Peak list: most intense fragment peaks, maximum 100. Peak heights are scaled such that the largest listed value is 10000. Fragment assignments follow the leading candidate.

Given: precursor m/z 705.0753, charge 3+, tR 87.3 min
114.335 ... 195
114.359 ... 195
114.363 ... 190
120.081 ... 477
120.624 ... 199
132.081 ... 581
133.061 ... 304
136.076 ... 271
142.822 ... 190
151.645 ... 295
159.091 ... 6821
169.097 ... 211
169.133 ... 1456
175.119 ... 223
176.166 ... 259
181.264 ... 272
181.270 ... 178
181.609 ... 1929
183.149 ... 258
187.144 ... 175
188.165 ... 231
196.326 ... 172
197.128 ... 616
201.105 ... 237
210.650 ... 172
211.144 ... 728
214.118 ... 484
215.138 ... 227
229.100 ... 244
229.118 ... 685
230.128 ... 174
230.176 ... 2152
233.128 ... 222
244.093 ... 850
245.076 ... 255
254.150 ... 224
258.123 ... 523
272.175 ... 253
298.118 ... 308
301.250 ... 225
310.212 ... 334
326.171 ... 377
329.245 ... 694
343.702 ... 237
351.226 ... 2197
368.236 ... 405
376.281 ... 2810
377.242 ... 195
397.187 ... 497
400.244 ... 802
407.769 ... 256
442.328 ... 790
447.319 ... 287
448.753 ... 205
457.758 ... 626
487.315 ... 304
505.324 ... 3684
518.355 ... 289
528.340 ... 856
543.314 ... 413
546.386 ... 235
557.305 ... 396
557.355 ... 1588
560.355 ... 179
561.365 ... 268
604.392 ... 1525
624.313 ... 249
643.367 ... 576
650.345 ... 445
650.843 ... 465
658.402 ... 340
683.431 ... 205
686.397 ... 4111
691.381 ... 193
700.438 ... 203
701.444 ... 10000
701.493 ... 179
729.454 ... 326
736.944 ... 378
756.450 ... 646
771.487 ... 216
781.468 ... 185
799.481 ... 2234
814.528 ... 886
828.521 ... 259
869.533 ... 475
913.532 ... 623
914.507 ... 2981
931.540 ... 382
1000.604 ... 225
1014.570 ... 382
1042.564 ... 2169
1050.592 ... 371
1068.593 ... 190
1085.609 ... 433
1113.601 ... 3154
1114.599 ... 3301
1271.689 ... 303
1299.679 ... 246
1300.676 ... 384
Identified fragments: y1+ = 376.281, y2+ = 505.324, y3+ = 604.392, y4+ = 701.444, y4++ = 351.226, y5+ = 814.528, y5++ = 407.769, y6+ = 1000.604, b1+ = 329.245, b2+ = 442.328, b3+ = 557.355, b4+ = 686.397, b5+ = 799.481, b6+ = 914.507, b7+ = 1042.564, b8+ = 1113.601, b9+ = 1299.679, y2-H2O+ = 487.315, y4-H2O+ = 683.431, b5-H2O+ = 781.468, a1+ = 301.250, a4+ = 658.402, a5+ = 771.487, a7+ = 1014.570, a8+ = 1085.609, a9+ = 1271.689, internal PV-CO = 169.133, internal LP-CO = 183.149, internal PV = 197.128, internal LP = 211.144, internal LD = 229.118, internal AW-CO = 230.128, internal DQ = 244.093, internal DE = 245.076, internal AW = 258.123, internal LPV = 310.212, internal PVE = 326.171, immonium W = 159.091, b8+ 13C = 1114.599, b9+ 13C = 1300.676
Likeliest peptide: (tmt)-VLDELDQAWLPVEK(tmt) - almost certain
Mods: a TMT 6/10/11-plex tag on the N-terminus and a TMT 6/10/11-plex tag on K14; Mass error: +8.0 ppm; Bonds covered: 13 of 13; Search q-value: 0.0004; Protein: 2,3-bisphosphoglycerate-dependent phosphoglycerate mutase (gpmA, P62709); Location: 70-83; Species: Escherichia coli; Cleavage: one end was not made by the enzyme

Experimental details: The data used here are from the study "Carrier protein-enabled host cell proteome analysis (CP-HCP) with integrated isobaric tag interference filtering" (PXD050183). Species: Escherichia coli. Sample conditions: strain: DH5-alpha; material: cell lysate digest; medium: LB broth. Proteins were subjected to digestion with trypsin. Run on Orbitrap Fusion, fragmented with HCD.